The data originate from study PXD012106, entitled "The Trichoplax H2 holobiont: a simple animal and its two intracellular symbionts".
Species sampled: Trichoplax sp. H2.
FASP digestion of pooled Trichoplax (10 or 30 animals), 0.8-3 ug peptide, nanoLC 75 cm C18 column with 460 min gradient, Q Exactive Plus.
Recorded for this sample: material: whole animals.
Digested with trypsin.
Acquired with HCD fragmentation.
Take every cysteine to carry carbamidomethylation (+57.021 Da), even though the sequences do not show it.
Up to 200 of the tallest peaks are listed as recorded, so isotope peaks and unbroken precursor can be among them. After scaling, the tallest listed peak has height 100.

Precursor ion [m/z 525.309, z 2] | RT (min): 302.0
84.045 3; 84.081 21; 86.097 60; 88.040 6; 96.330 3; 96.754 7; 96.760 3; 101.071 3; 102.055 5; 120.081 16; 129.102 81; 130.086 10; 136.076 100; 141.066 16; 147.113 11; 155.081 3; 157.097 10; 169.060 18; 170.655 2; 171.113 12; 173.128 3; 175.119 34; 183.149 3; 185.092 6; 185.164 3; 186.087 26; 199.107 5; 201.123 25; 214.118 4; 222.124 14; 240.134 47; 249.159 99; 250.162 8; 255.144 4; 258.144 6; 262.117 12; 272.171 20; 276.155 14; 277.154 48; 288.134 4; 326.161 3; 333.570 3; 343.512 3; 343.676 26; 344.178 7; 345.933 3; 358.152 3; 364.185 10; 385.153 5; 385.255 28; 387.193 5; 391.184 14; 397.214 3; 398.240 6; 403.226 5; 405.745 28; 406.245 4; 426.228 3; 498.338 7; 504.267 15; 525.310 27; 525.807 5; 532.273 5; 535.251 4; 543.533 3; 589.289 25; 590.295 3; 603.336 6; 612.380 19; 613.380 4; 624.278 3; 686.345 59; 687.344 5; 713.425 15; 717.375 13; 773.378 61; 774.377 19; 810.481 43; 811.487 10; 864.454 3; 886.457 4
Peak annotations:
84.05 → a1
84.08 → K-NH3 immonium
86.10 → L/I immonium
101.07 → Q immonium
175.12 → y1
222.12 → b2-H2O
240.13 → b2
255.14 → y2-NH3
272.17 → y2
385.26 → y3
405.75 → y7(2+)
406.25 → y7(2+)+i
498.34 → y4
525.31 → parent(2+)
525.81 → parent(2+)+i
535.25 → b5-NH3
612.38 → y5
613.38 → y5+i
713.43 → y6
810.48 → y7
811.49 → y7+i
Best match: [Gln->pyro-Glu]-QKPTNILPR, near certain
Molecular formula: C47H80N14O13 | Share of listed intensity explained: 31% | Cleavages seen: 7 of 8 | Protein match: GST C-terminal domain-containing protein (TRIADDRAFT_25481, B3RX27) | Stretches of unproven order: Q1-K2
Another precursor seems to contribute: ANFNVIDEK, charge 2, m/z 525.27; its peaks: y1 147.11, b2 186.09, y2 276.16, y3 391.18, y4 504.27, y5 603.34, y6 717.38, b7 774.38